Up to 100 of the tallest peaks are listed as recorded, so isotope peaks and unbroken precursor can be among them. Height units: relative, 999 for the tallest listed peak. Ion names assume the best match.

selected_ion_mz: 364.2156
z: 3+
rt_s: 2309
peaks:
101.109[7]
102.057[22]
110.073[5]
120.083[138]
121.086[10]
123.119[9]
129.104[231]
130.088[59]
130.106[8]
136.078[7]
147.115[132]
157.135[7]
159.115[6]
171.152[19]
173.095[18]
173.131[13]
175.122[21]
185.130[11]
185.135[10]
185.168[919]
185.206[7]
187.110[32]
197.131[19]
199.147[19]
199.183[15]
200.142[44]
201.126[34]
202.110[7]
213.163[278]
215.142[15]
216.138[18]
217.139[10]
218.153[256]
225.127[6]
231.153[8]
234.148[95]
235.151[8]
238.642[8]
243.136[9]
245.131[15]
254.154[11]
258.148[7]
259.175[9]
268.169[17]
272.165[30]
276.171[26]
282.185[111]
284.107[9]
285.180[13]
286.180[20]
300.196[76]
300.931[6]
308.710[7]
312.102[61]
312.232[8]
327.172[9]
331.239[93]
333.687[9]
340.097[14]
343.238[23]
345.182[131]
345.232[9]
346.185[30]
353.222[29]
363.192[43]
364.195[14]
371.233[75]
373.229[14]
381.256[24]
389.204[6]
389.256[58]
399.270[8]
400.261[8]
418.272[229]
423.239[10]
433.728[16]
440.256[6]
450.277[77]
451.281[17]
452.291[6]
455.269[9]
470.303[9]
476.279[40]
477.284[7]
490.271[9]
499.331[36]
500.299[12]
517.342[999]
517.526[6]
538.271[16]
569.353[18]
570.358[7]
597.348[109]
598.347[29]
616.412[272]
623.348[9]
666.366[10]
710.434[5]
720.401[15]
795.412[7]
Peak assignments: 147.115 is y1 +K, 234.148 is y2 +S, 476.279 is y4 +LE, 238.642 is y4++, 623.348 is y5 +F, 720.401 is y6 +P, 243.136 is b2 +EL, 371.233 is b3 +K, 129.104 is y1-H2O, 130.088 is y1-NH3, 216.138 is y2-H2O, 345.182 is y3-H2O, 173.095 is y3-H2O++, 225.127 is b2-H2O, 353.222 is b3-H2O, 450.277 is b4-H2O, 597.348 is b5-H2O, 710.434 is b6-H2O, 102.057 is a1, 215.142 is a2, 343.238 is a3, 101.109 is imm. K, 120.083 is imm. F, 121.086 is imm. F M+1, 130.106 is y1-H2O M+1, 235.151 is y2 M+1, 346.185 is y3-H2O M+1, 451.281 is b4-H2O M+1, 477.284 is y4 M+1, 598.347 is b5-H2O M+1
Best candidate: ELKPFLESK 0.99
Explained intensity: 25%; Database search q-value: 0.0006; Protein match: Protein DltD (dltD, A0A7Z8CYP8); Species: Carnobacterium divergens; Stretches of unproven order: E1-L2, L6-E7

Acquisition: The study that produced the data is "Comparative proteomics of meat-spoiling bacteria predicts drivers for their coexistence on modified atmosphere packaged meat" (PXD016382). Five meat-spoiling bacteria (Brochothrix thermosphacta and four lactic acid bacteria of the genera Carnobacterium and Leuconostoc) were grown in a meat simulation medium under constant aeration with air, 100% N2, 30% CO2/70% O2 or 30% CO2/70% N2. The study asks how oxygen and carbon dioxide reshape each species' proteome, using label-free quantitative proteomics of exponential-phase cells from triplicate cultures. Enzyme: trypsin. Run on Q Exactive HF-X, fragmented with HCD.